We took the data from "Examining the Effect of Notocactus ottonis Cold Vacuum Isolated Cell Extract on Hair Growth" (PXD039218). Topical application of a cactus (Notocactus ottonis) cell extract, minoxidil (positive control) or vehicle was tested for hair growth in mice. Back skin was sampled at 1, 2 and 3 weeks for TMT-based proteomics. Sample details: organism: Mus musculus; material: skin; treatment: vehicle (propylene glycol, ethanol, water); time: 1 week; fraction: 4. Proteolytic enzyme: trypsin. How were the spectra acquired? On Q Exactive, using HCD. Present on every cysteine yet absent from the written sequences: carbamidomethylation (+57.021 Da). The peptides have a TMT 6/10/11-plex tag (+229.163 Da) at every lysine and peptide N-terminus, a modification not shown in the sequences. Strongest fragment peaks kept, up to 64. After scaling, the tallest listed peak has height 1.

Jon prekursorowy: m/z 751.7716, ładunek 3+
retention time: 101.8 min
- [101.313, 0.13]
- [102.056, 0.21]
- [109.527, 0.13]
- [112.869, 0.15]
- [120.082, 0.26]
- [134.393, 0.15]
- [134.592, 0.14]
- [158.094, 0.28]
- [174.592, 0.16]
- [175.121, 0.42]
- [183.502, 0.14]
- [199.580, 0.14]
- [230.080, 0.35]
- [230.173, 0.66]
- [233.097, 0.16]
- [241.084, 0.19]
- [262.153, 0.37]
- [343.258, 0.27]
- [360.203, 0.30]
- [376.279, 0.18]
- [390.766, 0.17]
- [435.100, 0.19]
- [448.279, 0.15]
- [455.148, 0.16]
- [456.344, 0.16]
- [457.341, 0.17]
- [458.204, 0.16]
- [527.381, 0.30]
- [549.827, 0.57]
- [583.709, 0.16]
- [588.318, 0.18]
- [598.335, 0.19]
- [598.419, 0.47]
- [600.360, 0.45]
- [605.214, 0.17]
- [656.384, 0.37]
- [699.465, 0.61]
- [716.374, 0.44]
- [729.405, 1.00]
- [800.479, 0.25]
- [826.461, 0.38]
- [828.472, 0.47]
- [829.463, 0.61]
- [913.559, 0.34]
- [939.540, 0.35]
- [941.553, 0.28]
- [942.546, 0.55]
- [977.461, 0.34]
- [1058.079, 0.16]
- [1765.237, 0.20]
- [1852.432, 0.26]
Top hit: ILAATVDNANVLLQIDNAR (99%)
Modified residues: only the fixed ones | Precursor mass error: +10.6 ppm | Explained intensity: 38% | Cleavages seen: 12 of 18 | Source protein: Keratin, type I cytoskeletal 14 (Krt14, Q61781) | Observed mass: 2252.293 Da | Stretches of unproven order: V6-D7, N8-V11, I15-D16, N17-A18
Peaks accounted for:
- [101.313, 0.13] = unknown
- [102.056, 0.21] = unknown
- [109.527, 0.13] = unknown
- [112.869, 0.15] = unknown
- [120.082, 0.26] = unknown
- [134.393, 0.15] = unknown
- [134.592, 0.14] = unknown
- [158.094, 0.28] = y1-NH3
- [174.592, 0.16] = unknown
- [175.121, 0.42] = y1
- [183.502, 0.14] = unknown
- [199.580, 0.14] = unknown
- [230.080, 0.35] = unknown
- [230.173, 0.66] = tag ion
- [233.097, 0.16] = unknown
- [241.084, 0.19] = unknown
- [262.153, 0.37] = unknown
- [343.258, 0.27] = b1
- [360.203, 0.30] = y3
- [376.279, 0.18] = unknown
- [390.766, 0.17] = unknown
- [435.100, 0.19] = unknown
- [448.279, 0.15] = unknown
- [455.148, 0.16] = unknown
- [456.344, 0.16] = b2
- [457.341, 0.17] = unknown
- [458.204, 0.16] = y4-NH3
- [527.381, 0.30] = b3
- [549.827, 0.57] = unknown
- [583.709, 0.16] = unknown
- [588.318, 0.18] = y5
- [598.335, 0.19] = unknown
- [598.419, 0.47] = b4
- [600.360, 0.45] = unknown
- [605.214, 0.17] = unknown
- [656.384, 0.37] = unknown
- [699.465, 0.61] = b5
- [716.374, 0.44] = y6
- [729.405, 1.00] = unknown
- [800.479, 0.25] = unknown
- [826.461, 0.38] = unknown
- [828.472, 0.47] = unknown
- [829.463, 0.61] = y7
- [913.559, 0.34] = b7
- [939.540, 0.35] = unknown
- [941.553, 0.28] = unknown
- [942.546, 0.55] = y8
- [977.461, 0.34] = unknown
- [1058.079, 0.16] = unknown
- [1765.237, 0.20] = unknown
- [1852.432, 0.26] = unknown